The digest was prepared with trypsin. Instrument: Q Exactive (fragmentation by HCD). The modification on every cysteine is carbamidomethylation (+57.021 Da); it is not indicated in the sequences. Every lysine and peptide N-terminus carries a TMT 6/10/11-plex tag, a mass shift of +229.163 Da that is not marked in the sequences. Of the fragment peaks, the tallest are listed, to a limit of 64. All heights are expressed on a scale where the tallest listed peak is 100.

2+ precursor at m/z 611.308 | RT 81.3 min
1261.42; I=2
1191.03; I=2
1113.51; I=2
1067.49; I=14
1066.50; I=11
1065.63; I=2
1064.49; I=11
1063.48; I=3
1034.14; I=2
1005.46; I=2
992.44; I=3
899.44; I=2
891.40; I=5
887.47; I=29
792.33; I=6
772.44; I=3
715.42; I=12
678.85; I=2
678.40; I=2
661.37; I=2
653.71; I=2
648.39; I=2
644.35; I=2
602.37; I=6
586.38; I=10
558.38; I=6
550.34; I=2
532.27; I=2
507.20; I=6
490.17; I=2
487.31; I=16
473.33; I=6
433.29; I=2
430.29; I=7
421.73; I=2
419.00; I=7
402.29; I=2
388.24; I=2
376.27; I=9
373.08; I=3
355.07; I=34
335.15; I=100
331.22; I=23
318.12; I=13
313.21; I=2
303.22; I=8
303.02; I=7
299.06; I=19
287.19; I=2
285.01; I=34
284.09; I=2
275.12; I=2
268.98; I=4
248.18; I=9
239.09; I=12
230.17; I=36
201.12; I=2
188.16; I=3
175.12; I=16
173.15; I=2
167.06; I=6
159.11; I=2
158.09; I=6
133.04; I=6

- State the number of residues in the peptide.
  Number of residues: 9.

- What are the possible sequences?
  TVGVQ(deam)GDCR (99%)

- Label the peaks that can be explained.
  - 335.15: y2
- 230.17: tag ion
- 887.47: b7
- 331.22: b1
- 175.12: y1
- 487.31: b3
- 318.12: y2-NH3
- 715.42: b5
- 586.38: b4
- 303.22: a1
- 430.29: b2
- 133.04: Imm-C(cam)
- 792.33: y7
- 558.38: a4
- 507.20: y4
- 158.09: y1-NH3
- 891.40: y8
- 772.44: b6
- 490.17: y4-NH3
- 402.29: a2

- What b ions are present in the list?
  b1, b2, b3, b4, b5, b6 and b7.

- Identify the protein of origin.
  GMP synthase [glutamine-hydrolyzing] (GMPS, P49915), residues 516 to 524.